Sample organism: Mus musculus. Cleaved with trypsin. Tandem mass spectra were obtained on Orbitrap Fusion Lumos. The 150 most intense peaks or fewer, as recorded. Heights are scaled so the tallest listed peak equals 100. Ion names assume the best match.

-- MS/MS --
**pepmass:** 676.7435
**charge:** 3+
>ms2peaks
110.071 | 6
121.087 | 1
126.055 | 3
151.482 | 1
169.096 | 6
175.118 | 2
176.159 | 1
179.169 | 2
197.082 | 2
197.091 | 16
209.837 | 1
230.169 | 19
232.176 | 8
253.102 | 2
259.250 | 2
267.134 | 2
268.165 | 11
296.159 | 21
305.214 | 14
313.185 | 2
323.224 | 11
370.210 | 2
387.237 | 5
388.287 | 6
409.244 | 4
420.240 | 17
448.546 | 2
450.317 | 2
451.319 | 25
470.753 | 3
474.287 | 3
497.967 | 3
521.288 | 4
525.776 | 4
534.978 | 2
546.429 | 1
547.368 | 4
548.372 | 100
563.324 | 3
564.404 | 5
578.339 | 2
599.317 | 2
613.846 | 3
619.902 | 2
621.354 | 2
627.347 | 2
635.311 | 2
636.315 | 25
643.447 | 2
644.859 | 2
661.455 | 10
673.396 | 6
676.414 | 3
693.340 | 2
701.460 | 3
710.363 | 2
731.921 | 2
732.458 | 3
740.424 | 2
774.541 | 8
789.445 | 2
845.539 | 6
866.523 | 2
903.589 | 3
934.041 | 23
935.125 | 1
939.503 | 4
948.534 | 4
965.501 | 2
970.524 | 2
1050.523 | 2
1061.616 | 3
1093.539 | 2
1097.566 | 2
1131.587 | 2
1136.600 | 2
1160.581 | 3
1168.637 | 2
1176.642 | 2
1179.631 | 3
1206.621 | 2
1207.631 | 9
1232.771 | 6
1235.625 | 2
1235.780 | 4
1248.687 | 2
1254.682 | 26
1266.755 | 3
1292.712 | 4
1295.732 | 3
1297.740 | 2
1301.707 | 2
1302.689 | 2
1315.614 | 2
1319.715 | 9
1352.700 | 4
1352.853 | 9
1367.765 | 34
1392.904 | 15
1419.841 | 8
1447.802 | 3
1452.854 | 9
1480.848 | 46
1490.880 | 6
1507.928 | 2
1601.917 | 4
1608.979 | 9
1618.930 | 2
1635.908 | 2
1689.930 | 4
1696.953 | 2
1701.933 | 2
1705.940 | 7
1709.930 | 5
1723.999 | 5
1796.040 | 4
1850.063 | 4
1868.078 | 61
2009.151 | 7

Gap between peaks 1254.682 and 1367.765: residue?
Spacing 113.083 -> leucine or isoleucine (L/I), residue mass 113.084.

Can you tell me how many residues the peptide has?
Length: 10 residues.

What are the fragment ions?
ion	m/z
y_1+	451.319
y_2+	548.372
y_3+	661.455
y_4+	774.541
y_5+	903.589
y_7+	1392.904
y_8+	1507.928
y_9+	1608.979
b_1+	420.240
b_2+	521.288
b_3+	636.315
b_4+	693.340
b_5++	563.324
b_6+	1254.682
b_7+	1367.765
b_8+	1480.848
y_3-H2O+	643.447
b_8-H2O++	731.921
a_8+	1452.854
GK(tmtpro)EL internal	732.458
intact tag	305.214

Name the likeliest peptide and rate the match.
* (tmtpro)-DTDGK(tmtpro)ELLPK(tmtpro) (confidence 99%)

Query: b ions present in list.
b1, b2, b3, b4, b5, b6, b7 and b8.

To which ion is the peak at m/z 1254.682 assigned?
m/z 1254.682: b_6+, the first 6 residues (DTDGKE), charge 1+.

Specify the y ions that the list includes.
y1, y2, y3, y4, y5, y7, y8 and y9.

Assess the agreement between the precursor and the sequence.
The computed m/z is 676.7434; the error is therefore +0.1 ppm.